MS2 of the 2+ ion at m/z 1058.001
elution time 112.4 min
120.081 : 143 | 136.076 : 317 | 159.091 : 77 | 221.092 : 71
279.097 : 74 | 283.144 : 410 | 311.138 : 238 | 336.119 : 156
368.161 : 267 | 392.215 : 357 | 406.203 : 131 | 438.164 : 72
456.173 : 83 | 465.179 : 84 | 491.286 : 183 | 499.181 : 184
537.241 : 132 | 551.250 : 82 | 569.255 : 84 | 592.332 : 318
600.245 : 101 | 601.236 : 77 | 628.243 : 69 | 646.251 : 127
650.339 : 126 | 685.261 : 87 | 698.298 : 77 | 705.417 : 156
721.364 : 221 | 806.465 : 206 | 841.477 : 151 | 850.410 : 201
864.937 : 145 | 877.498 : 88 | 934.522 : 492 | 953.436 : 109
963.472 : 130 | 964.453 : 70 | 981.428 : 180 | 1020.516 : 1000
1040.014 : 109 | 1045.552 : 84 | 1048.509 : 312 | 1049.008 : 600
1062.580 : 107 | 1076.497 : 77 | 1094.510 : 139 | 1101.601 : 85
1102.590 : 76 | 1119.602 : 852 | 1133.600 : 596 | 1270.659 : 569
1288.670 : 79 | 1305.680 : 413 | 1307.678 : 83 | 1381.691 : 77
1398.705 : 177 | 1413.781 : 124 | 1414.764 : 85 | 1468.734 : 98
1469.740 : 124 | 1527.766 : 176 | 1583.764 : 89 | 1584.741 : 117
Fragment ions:
| m/z | ion |
|---|---|
| 406.203 | y4 |
| 456.173 | b5-H2O |
| 537.241 | y5 |
| 569.255 | b6-H2O |
| 650.339 | y6 |
| 698.298 | b7-H2O |
| 721.364 | y7 |
| 850.410 | y8 |
| 953.436 | a9 |
| 981.428 | b9 |
| 1020.516 | y10 |
| 1048.509 | p-H2O 2+ |
| 1049.008 | p-NH3 2+ |
| 1076.497 | b10-H2O |
| 1094.510 | b10 |
| 1133.600 | y11 |
| 1270.659 | y12 |
| 1381.691 | y13-NH3 |
| 1398.705 | y13 |
| 1527.766 | y14 |
Interpretation: EGAESLEQHLGLEALMSSGR via the M+1 peak - good
Modified residues: none
Monoisotopic mass: 2113.0110 Da
Stretches of unproven order: E1-L6, G11-L12, S17-R20

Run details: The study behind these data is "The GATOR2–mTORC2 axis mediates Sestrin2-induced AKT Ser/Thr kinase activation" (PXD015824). The sample analysed here came from Homo sapiens. Sample conditions: strain: HepG2; material: cell lysate; extract: anti-Flag pull-down; time: 24 h after adenovirus. The proteins had been digested by trypsin. The fragmentation method was HCD, and the measurements were made on Orbitrap Fusion.